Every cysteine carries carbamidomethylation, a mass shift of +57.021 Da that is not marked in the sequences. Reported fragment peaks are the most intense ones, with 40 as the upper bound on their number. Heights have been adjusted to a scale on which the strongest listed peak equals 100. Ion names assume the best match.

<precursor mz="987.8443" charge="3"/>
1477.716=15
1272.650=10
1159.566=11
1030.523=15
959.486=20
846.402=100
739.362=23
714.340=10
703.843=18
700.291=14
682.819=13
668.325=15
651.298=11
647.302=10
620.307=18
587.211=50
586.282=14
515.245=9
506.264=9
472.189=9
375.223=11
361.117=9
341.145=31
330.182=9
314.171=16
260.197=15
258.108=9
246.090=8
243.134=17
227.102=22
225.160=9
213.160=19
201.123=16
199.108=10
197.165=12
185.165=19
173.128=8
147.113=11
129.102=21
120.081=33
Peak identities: 147.113 y1, 260.197 y2, 375.223 y3, 506.264 y4, 620.307 y5, 846.402 y7, 959.486 y8, 1030.523 y9, 1159.566 y10, 1272.650 y11, 201.123 b2, 651.298 b6, 668.325 b12^2, 703.843 b13^2, 1477.716 b14, 739.362 b14^2, 129.102 y1-H2O, 330.182 b3-H2O, 173.128 a2, 185.165 int. IV-CO, 199.108 int. PE-CO, 213.160 int. IV, 227.102 int. PE, 243.134 int. IE, 246.090 int. NM, 258.108 int. DAA, 314.171 int. IEA, 341.145 int. PEN, 361.117 int. NMD, 472.189 int. PENM, 587.211 int. PENMD, 120.081 immonium F
Call: ISFSTDIQKAEDAAIVIEALPENMDLK
P(correct): 99%
Mods: none
Calculated monoisotopic mass: 2960.5053 Da
Cleavages seen: 15 of 26
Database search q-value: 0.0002
Neutral mass: 2960.511 Da
Residues whose order the peaks leave open: I1-S2, F3-D6, I7-D12, I15-V16, P21-E22

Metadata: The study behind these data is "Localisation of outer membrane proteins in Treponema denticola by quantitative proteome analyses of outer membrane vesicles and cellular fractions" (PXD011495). Organism(s): Treponema denticola ATCC 35405. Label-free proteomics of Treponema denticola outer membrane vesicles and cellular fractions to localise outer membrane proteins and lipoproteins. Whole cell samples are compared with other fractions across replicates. Experimental condition: strain: ATCC 35405. The digestion used trypsin. The spectra were recorded on Q Exactive.